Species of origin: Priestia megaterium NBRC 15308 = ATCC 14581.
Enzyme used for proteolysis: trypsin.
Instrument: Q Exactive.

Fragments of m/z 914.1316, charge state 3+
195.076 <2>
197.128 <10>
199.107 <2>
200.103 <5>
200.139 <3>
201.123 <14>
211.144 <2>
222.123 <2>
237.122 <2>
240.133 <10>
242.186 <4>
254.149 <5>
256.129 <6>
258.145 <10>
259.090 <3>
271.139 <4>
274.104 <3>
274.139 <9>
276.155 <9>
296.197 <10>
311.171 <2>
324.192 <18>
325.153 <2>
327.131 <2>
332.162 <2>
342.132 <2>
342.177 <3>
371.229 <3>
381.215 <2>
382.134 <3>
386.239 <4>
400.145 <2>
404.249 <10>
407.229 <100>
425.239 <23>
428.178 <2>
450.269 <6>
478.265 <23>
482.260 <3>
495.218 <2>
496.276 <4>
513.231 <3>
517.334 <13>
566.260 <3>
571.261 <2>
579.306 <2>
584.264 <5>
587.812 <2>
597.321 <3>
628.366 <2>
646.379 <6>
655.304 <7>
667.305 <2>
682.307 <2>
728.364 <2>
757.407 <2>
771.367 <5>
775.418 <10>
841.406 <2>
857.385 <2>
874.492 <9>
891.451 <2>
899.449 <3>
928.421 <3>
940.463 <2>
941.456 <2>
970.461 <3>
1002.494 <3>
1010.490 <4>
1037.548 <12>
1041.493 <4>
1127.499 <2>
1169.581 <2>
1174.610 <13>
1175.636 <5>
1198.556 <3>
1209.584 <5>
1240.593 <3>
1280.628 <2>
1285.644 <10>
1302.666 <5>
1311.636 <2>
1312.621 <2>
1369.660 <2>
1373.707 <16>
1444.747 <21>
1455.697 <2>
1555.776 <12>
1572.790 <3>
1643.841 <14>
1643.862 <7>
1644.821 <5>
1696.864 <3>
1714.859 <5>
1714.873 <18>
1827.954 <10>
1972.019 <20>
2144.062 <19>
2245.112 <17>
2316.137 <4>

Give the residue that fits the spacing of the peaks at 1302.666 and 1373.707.
gap=71.041; residue=alanine (A); residue mass=71.037

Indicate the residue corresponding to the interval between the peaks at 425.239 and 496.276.
Gap of 71.037 observed, consistent with residue mass 71.037 for alanine (A).

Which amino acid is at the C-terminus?
K = lysine.

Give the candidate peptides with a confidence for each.
  [Gln->pyro-Glu]-QIVTATGDGSIAAQAAQHYVEELKEK [99%]

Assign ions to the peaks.
197.128 (a2) | 200.103 (internal AQ) | 201.123 (internal VT) | 242.186 (internal LK) | 256.129 (internal TAT-H2O) | 258.145 (y2-H2O) | 271.139 (internal AAQ) | 274.104 (internal TGD) | 274.139 (internal TAT) | 276.155 (y2) | 296.197 (a3) | 324.192 (b3) | 342.177 (internal AAQA) | 371.229 (internal ELK) | 386.239 (y3-H2O) | 404.249 (y3) | 407.229 (b4-H2O) | 425.239 (b4) | 478.265 (b5-H2O) | 496.276 (b5) | 517.334 (y4) | 579.306 (b6-H2O) | 587.812 (y9²⁺) | 597.321 (b6) | 628.366 (y5-H2O) | 646.379 (y5) | 757.407 (y6-H2O) | 775.418 (y6) | 874.492 (y7) | 1037.548 (y8) | 1174.610 (y9) | 1285.644 (y10-NH3) | 1302.666 (y10) | 1373.707 (y11) | 1444.747 (y12) | 1555.776 (y13-NH3) | 1572.790 (y13) | 1643.841 (y14) | 1696.864 (y15-H2O) | 1714.873 (y15) | 1827.954 (y16) | 1972.019 (y18) | 2144.062 (y20) | 2245.112 (y21) | 2316.137 (y22)

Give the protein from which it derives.
Thioredoxin reductase (trxB, A0A0B6AAU2), residues 286 to 311.

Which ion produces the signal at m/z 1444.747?
The peak at m/z 1444.747 is the ion y12, which here means the last 12 residues (AAQHYVEELKEK), charge 1+.

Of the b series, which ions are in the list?
b3, b4, b5 and b6.

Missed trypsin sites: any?
1 in total, after K24.